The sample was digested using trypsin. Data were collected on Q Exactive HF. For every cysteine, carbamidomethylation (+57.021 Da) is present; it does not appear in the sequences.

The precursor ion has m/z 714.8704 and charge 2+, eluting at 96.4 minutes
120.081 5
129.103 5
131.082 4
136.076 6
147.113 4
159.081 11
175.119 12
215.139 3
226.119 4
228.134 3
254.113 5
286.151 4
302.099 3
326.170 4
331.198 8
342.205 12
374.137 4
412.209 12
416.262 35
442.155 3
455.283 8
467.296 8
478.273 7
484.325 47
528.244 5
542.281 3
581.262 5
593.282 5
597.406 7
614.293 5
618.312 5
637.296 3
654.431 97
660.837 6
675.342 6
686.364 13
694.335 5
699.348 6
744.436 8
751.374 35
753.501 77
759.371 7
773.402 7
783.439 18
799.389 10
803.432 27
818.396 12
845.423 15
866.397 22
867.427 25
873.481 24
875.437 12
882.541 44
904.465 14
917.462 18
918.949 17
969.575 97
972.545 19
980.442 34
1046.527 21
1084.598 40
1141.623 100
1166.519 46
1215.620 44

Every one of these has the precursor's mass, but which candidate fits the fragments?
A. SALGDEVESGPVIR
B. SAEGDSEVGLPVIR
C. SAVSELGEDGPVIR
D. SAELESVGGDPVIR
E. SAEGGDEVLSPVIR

Answer: B
Matched b and y ions per candidate: 2 for A, 9 for B, 3 for C, 3 for D and 4 for E.

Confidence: 0.99
Identified fragments: y1 at 175.12; y4 at 484.33; y5 at 597.41; y6 at 654.43; y7 at 753.50; y8 at 882.54; y9 at 969.58; y10 at 1084.60; y11 at 1141.62; y4-NH3 at 467.30; b5-H2O at 442.16; a2 at 131.08; int(EGD) at 302.10